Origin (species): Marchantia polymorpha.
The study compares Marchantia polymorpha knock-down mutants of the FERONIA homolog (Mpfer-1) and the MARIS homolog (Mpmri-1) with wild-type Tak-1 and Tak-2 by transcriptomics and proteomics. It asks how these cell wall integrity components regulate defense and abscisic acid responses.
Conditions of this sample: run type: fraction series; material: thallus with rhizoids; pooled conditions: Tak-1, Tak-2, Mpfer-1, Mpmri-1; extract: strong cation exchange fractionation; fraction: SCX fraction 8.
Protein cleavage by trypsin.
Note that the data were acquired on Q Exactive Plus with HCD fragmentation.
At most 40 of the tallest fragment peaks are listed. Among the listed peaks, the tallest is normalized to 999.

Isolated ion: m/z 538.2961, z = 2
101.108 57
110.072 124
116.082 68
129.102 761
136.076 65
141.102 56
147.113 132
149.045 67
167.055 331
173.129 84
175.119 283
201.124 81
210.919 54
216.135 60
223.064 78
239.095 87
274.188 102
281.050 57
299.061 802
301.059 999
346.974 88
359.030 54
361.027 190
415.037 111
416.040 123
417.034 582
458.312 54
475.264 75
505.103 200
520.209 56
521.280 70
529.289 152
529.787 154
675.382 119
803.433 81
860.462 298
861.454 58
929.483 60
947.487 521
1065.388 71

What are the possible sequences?
1. KSGGASIATGAR 0.99

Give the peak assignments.
101.11 [a1], 175.12 [y1], 216.14 [b2], 475.26 [y5], 529.29 [parent-H2O++], 529.79 [parent-NH3++], 675.38 [y7], 803.43 [y9], 860.46 [y10], 929.48 [y11-H2O], 947.49 [y11]

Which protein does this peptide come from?
Ubiquitin-activating enzyme E1 C-terminal domain-containing protein (AXG93_2036s1040, A0A176VYH8), residues 313 to 324.

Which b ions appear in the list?
b2.

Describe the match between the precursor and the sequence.
Error in ppm: -0.5 (calculated m/z 538.2964).